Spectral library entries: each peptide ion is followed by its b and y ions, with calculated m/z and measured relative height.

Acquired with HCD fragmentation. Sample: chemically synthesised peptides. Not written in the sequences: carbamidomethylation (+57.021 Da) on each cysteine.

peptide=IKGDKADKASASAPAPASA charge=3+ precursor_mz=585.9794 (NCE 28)
177.087 30 y2
242.186 3 b2
248.124 1 y3
345.177 23 y4
414.235 1 b4
416.214 1 y5
464.267 1 b9^2
507.783 1 b10^2
513.267 2 y6
543.301 1 b11^2
586.817 3 b12^2
622.336 12 b13^2
670.862 6 b14^2
671.852 1 y15^2
706.381 100 b15^2
728.394 1 b7
754.907 3 b16^2
790.426 44 b17^2
833.942 3 b18^2
927.526 1 b9
1085.595 1 b11
1243.664 2 b13

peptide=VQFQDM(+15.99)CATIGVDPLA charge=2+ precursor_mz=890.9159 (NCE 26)
203.139 9 y2
228.134 9 b2
300.192 100 y3
375.203 3 b3
415.219 41 y4
503.261 2 b4
571.309 9 y6
618.288 2 b5
684.393 8 y7
765.324 5 b6
785.440 5 y8
925.354 5 b7
996.391 8 b8
1097.439 8 b9
1210.523 14 b10
1267.545 7 b11
1366.613 6 b12
1481.640 8 b13

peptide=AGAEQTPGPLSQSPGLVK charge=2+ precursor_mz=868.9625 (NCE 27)
129.066 1 b2
147.113 3 y1
200.103 3 b3
246.181 4 y2
329.146 10 b4
416.287 1 y4
457.204 7 b5
513.340 14 y5
558.252 26 b6
590.340 15 y12^2
600.372 7 y6
640.864 7 y13^2
704.893 1 y14^2
712.326 3 b8
728.430 3 y7
815.462 7 y8
922.463 2 b10
1025.599 8 y10
1082.620 7 y11
1137.553 2 b12
1179.673 100 y12
1224.585 2 b13
1280.721 13 y13
1408.779 2 y14

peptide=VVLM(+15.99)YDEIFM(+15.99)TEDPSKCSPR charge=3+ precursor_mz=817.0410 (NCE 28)
175.119 2 y1
199.144 54 b2
272.172 2 y2
312.228 18 b3
359.204 4 y3
416.211 18 y7^2
459.264 11 b4
473.724 2 y8^2
519.234 7 y4
588.769 6 y10^2
647.329 1 y5
662.287 7 y11^2
734.361 2 y6
735.821 26 y12^2
792.363 17 y13^2
831.414 43 y7
856.885 18 y14^2
866.396 1 b7
914.398 40 y15^2
946.441 10 y8
995.930 100 y16^2
1069.447 49 y17^2
1075.484 6 y9
1125.989 50 y18^2
1175.524 2 y19^2
1176.531 9 y10
1323.567 2 y11
1470.635 2 y12

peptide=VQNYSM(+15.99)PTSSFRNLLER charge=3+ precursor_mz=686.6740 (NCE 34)
175.119 34 y1
228.134 57 b2
304.162 2 y2
342.177 16 b3
417.246 3 y3
474.275 2 y7^2
505.241 2 b4
517.791 5 y8^2
530.330 2 y4
561.307 10 y9^2
611.831 4 y10^2
644.373 5 y5
660.357 100 y11^2
733.875 14 y12^2
777.391 31 y13^2
858.922 20 y14^2
915.944 55 y15^2
979.973 3 y16^2
1319.707 2 y11

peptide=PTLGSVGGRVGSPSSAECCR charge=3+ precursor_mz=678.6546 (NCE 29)
175.119 2 y1
199.108 30 b2
312.192 4 b3
369.213 4 b4
456.245 3 b5
483.692 5 y8^2
495.180 3 y3
534.793 3 b12^2
624.223 2 y4
695.260 1 y5
711.814 4 y13^2
740.325 37 y14^2
770.392 6 b17^2
782.292 3 y6
789.859 22 y15^2
833.375 22 y16^2
861.886 100 y17^2
869.324 3 y7
918.428 95 y18^2
966.377 4 y8
968.952 50 y19^2
1068.580 2 b12
1209.499 1 y11

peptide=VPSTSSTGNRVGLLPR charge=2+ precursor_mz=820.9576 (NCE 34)
175.119 68 y1
197.128 35 b2
272.172 71 y2
284.160 13 b3
385.256 23 y3
491.301 9 y9^2
555.361 31 y5
572.291 10 b12^2
585.341 8 y11^2
628.857 14 y12^2
654.430 32 y6
679.381 11 y13^2
685.375 12 b14^2
771.423 100 y15^2
987.485 9 b10
1143.575 9 b12
1256.659 16 b13
1256.707 16 y12
1369.743 40 b14
1466.796 7 b15

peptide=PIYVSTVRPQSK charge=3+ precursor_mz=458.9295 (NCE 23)
147.113 1 y1
211.144 9 b2
234.145 1 y2
374.207 2 b3
408.240 1 y7^2
451.756 5 y8^2
459.256 100 y4
473.276 1 b4
501.291 6 y9^2
560.308 1 b5
571.322 1 b10^2
582.822 60 y10^2
614.838 1 b11^2
615.357 1 y5
639.364 14 y11^2
714.426 1 y6
815.473 1 y7
902.505 5 y8
1001.574 1 y9

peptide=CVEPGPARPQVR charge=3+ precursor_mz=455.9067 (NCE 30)
175.119 5 y1
260.106 12 b2
389.149 5 b3
412.248 2 y7^2
440.759 6 y8^2
489.286 100 y9^2
499.299 3 y4
553.807 45 y10^2
603.341 11 y11^2

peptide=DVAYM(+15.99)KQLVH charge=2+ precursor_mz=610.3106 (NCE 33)
156.077 100 y1
215.103 38 b2
255.145 12 y2
286.140 22 b3
312.695 1 y5^2
368.229 5 y3
386.213 4 y6^2
426.700 1 b7^2
449.203 4 b4
467.744 9 y7^2
483.242 1 b8^2
496.288 3 y4
503.263 17 y8^2
552.797 3 y9^2
596.238 1 b5
624.383 6 y5
724.333 1 b6
771.418 5 y6
852.392 2 b7
934.482 4 y7
965.476 2 b8
1005.519 4 y8
1064.544 1 b9

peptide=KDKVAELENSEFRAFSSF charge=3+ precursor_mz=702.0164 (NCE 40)
166.086 100 y1
244.129 22 b2
253.118 29 y2
372.224 8 b3
471.293 8 b4
671.372 11 b6
714.357 10 y6
861.425 25 y7
988.473 7 y17^2
990.468 13 y8
1077.500 16 y9
1191.543 9 y10

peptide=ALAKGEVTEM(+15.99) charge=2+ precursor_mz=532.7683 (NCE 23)
166.053 100 y1
185.128 15 b2
256.166 3 b3
295.096 23 y2
384.261 2 b4
385.724 1 b8^2
396.144 27 y3
405.189 1 y7^2
440.708 2 y8^2
450.245 3 b9^2
495.212 7 y4
497.250 5 y9^2
570.325 12 b6
624.255 1 y5
669.393 40 b7
681.276 4 y6
770.441 36 b8
809.371 5 y7
880.408 32 y8
899.483 75 b9
993.492 1 y9